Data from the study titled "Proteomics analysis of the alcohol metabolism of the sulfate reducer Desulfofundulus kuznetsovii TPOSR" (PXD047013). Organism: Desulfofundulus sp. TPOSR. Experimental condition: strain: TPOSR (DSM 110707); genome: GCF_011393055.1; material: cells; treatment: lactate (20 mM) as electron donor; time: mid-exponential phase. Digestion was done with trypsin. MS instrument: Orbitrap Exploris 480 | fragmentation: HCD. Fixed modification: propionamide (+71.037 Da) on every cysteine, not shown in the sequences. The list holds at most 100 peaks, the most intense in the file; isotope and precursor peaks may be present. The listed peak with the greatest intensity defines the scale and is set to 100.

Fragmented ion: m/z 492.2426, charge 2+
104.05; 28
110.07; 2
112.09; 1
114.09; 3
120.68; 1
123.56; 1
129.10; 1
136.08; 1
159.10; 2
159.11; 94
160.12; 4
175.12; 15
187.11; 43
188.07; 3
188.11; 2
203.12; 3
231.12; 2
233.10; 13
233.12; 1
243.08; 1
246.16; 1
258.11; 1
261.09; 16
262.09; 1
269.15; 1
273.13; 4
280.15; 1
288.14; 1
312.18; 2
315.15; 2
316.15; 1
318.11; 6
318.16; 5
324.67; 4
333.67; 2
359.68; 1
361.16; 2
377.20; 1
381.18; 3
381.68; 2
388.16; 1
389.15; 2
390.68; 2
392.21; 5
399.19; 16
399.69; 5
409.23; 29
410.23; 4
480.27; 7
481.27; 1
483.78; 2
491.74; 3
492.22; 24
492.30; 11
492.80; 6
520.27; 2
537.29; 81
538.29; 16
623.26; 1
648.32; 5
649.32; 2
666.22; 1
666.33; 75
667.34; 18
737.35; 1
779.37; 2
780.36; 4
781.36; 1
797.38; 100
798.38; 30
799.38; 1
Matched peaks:
y1	175.12
y2	312.18
y3	409.23
y4	480.27
y5	537.29
y5++	269.15
y6	666.33
y6++	333.67
y7	797.38
y7++	399.19
b2	187.11
y3-NH3	392.21
y5-NH3	520.27
y6-H2O	648.32
y6-H2O++	324.67
y7-H2O	779.37
y7-NH3	780.36
y7-NH3++	390.68
a2	159.11
VM-CO internal	203.12
VM internal	231.12
ME-CO internal	233.10
ME-H2O internal	243.08
EGA internal	258.11
ME internal	261.09
MEGA internal	389.15
M immonium	104.05
H immonium	110.07
R-NH3 immonium	112.09
a2 M+1	160.12
b2 M+1	188.11
ME internal M+1	262.09
y7++ M+1	399.69
y3 M+1	410.23
y4 M+1	481.27
y5 M+1	538.29
y6 M+1	667.34
y7-NH3 M+1	781.36
y7 M+1	798.38
y7 M+2	799.38
Possible peptides:
#1 SVMEGAPHR (99%)
PTMs: none; Formula: C40H66N14O13S; Share of listed intensity explained: 87%; Cleavages seen: 7 of 8; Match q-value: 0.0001; Precursor neutral mass: 982.471 Da; Order taken from the database: S1-V2